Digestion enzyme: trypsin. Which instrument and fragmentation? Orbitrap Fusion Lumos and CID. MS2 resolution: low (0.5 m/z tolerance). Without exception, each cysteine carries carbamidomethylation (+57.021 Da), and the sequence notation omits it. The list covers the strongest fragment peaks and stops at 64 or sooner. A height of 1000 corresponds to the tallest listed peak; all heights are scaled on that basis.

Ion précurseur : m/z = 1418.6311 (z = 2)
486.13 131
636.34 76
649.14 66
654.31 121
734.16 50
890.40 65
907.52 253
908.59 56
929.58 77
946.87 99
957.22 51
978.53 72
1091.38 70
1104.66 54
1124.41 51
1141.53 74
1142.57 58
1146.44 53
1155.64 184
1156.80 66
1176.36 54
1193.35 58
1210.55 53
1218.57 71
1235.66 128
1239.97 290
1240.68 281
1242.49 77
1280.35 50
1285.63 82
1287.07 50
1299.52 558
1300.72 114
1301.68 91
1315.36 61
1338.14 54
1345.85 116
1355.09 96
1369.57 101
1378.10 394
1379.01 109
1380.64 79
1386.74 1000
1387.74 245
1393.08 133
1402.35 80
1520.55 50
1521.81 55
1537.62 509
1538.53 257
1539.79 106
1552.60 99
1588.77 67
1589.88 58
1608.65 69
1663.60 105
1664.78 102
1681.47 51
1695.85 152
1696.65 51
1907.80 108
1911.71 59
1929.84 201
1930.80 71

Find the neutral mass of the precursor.
(m/z − 1.00728) × 2 = 2835.248 Da.

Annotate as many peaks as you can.
y(4) (486.13), y(6)-H2O (636.34), y(6) (654.31), b(9)-NH3 (890.40), b(9) (907.52), b(9) iso1 (908.59), y(8) (929.58), b(10) (978.53), b(11)-NH3 (1124.41), b(11) (1141.53), b(11) iso1 (1142.57), y(10) (1155.64), y(10) iso1 (1156.80), b(12)-H2O (1210.55), y(23)++ (1239.97), y(11) (1242.49), b(13) (1285.63), y(12) (1299.52), y(12) iso1 (1300.72), b(26)++ (1345.85), b(15)-NH3 (1520.55), b(15) (1537.62), b(15) iso1 (1538.53), y(15) (1608.65), b(17)-H2O (1663.60), b(17)-H2O iso1 (1664.78), y(16) (1695.85), y(16) iso1 (1696.65), b(19) (1907.80), y(18)-H2O (1911.71), y(18) (1929.84), y(18) iso1 (1930.80)

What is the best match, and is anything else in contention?
NGADHLLADAYSGHDGSPEM(+15.99)QPAPQNK (almost certain)

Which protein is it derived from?
NMDA receptor synaptonuclear signaling and neuronal migration factor (NSMF, Q6X4W1), residues 42 to 68.

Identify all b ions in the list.
b9, b10, b11, b13, b15, b19 and b26.

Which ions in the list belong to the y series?
y4, y6, y8, y10, y11, y12, y15, y16, y18 and y23.

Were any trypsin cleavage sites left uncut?
No.